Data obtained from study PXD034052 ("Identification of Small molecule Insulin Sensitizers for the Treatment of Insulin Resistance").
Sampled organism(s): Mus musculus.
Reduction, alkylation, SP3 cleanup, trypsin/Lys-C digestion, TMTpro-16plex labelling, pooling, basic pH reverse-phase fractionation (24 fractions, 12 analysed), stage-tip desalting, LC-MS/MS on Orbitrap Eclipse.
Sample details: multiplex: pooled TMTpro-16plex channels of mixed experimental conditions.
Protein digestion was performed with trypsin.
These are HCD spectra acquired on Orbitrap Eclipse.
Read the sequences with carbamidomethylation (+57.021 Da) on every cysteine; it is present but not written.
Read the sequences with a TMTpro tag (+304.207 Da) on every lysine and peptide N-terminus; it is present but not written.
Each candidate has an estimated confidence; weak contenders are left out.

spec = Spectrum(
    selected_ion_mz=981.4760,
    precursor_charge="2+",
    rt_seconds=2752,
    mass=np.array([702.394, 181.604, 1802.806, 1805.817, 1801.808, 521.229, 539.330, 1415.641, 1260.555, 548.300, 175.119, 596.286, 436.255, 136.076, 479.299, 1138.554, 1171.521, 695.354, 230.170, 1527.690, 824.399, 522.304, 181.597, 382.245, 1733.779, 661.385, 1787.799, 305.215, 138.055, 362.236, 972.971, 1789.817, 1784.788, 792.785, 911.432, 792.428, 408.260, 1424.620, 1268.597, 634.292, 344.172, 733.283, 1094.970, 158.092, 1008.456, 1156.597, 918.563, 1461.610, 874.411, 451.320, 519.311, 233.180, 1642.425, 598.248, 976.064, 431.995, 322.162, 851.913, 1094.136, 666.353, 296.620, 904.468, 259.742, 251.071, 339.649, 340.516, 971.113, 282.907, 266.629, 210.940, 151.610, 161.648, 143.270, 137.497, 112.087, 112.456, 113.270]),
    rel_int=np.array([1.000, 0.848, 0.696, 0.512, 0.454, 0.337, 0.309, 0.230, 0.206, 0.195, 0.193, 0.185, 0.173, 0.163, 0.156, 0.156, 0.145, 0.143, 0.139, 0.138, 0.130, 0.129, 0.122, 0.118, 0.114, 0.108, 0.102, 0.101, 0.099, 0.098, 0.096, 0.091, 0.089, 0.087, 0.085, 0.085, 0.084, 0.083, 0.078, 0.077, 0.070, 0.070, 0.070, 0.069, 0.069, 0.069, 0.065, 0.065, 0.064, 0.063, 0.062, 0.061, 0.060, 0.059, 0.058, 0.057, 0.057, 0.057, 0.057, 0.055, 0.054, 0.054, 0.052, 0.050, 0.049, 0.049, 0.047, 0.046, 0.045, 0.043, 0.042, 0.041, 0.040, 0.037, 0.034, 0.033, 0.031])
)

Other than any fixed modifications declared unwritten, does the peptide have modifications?
No reportable modification.

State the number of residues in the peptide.
14 residues.

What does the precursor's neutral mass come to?
1960.937 Da, obtained as 2 × (m/z − 1.00728).

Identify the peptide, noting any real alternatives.
MCVESFSDYPPLGR
Match confidence: very high

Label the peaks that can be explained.
- 702.394: y6
- 539.330: y5
- 1260.555: b8
- 175.119: y1
- 596.286: b2
- 436.255: b1
- 136.076: Y immonium
- 1138.554: y10
- 695.354: b3
- 824.399: b4
- 522.304: y5-NH3
- 305.215: cleaved tag
- 972.971: precursor-NH3^2+
- 911.432: b5
- 408.260: a1
- 158.092: y1-NH3
- 112.087: R-NH3 immonium

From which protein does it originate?
Elongation factor 1-alpha 1 (Eef1a1, P10126), residues 410 to 423.